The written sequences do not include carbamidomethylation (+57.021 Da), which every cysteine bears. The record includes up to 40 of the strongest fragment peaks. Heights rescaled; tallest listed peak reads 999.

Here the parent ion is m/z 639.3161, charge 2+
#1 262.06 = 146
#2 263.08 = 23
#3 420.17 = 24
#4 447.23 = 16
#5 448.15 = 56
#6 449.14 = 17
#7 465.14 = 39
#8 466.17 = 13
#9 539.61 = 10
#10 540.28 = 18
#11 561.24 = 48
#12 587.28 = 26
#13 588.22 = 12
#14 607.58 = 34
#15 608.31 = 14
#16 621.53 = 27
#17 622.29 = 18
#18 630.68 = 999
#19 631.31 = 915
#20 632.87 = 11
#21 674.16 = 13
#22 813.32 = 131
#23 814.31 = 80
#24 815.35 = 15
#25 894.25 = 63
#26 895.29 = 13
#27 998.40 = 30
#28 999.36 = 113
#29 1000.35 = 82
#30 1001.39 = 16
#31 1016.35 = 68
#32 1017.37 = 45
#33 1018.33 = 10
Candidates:
1. QAAGHPEPLDSR - 90%
Modified residues: none; Error: +1.3 ppm; Matched intensity: 59%; Bond coverage: 3 of 11; Order not fixed by the main ion series: Q1-H5, P6-E7, P8-D10, S11-R12
Peak annotations:
262.06,y2
587.28,y5
813.32,y7
465.14,b5
1016.35,b10
448.15,b5-NH3
998.40,b10-H2O
999.36,b10-NH3
630.68,p-H2O++
449.14,b5-NH3 M+1
466.17,b5 M+1
588.22,y5 M+1
814.31,y7 M+1
1000.35,b10-NH3 M+1
1017.37,b10 M+1

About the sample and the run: Sample conditions: run type: standard; material: synthetic tryptic peptide pool. Which instrument and fragmentation? Orbitrap Fusion ETD and CID. Fragment m/z values are accurate only to about 0.5. The sample consists of synthetic peptides.